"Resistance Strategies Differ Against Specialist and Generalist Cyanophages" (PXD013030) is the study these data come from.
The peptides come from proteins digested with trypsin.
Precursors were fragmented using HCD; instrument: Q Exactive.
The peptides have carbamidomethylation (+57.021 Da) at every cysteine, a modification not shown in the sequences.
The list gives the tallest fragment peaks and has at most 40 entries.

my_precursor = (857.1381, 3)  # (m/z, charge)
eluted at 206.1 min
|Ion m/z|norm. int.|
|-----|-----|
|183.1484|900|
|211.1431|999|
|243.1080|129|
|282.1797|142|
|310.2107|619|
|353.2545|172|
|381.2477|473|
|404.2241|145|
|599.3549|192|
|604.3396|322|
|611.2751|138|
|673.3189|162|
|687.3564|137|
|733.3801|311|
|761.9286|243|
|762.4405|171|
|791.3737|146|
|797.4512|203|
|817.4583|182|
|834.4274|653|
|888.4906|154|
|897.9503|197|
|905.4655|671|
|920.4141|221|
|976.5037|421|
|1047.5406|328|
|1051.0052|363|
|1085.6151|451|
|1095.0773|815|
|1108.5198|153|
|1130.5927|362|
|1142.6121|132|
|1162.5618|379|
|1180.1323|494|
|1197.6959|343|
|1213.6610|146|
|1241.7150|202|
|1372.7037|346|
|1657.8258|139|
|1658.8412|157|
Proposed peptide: PLVAPALLHGDLPIDAAATETVASAR (prob. 99%)
Molecular formula: C114H189N31O36 | Calculated monoisotopic mass: 2568.3912 Da | Matched intensity: 78% | Bond coverage: 14 of 25 | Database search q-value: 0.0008 | Neutral mass: 2568.392 Da
Annotation:
mz,ion
404.22,y4+
604.34,y6+ +TV
733.38,y7+ +E
834.43,y8+ +T
905.47,y9+ +A
976.50,y10+ +A
1047.54,y11+ +A
1162.56,y12+ +D
1372.70,y14+ +PI
1657.83,y17+ +GDL
897.95,y18++ +H
1095.08,y22++
1130.59,y23++ +A
1180.13,y24++ +V
211.14,b2+ +PL
310.21,b3+ +V
381.25,b4+ +A
1197.70,b12+
599.35,b12++
761.93,b15++ +PID
797.45,b16++ +A
183.15,a2+
353.25,a4+
282.18,internal PAL
1658.84,y17+ isotope